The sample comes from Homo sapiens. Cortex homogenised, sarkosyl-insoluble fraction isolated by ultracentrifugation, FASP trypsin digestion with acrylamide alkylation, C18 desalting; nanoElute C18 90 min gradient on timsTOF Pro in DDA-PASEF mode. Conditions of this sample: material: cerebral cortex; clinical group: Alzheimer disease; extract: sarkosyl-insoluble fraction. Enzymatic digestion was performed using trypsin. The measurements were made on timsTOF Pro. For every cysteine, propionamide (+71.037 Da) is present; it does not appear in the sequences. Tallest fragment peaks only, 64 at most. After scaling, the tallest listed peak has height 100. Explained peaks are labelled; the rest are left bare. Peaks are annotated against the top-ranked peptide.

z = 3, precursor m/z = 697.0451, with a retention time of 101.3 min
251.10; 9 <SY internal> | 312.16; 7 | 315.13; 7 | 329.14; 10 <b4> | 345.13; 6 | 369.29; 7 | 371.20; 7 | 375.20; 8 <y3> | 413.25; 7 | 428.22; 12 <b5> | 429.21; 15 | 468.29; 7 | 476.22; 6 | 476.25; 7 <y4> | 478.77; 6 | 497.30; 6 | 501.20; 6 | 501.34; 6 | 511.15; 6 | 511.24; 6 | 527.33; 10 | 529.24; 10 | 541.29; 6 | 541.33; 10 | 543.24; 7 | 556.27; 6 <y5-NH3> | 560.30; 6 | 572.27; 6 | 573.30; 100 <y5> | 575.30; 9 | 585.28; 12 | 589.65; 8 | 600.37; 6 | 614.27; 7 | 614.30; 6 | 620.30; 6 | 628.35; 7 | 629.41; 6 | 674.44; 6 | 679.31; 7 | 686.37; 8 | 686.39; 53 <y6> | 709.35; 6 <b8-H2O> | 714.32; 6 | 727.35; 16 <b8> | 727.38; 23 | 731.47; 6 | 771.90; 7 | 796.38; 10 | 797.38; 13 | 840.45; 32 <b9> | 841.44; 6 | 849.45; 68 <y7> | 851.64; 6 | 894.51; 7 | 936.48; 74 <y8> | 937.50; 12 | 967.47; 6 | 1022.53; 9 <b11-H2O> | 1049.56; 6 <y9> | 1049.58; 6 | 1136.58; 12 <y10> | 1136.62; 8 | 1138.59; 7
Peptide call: AADAVGEILLSLSYLPTAER
Certainty: 99%
Calculated monoisotopic mass: 2088.1103 Da
Intensity explained: 54%
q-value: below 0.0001
Protein: Synaptotagmin-12 (SYT12, Q8IV01)
Residues: 280-299
Observed mass: 2088.113 Da
Order not fixed by the main ion series: A1-A4, G6-I8, A18-R20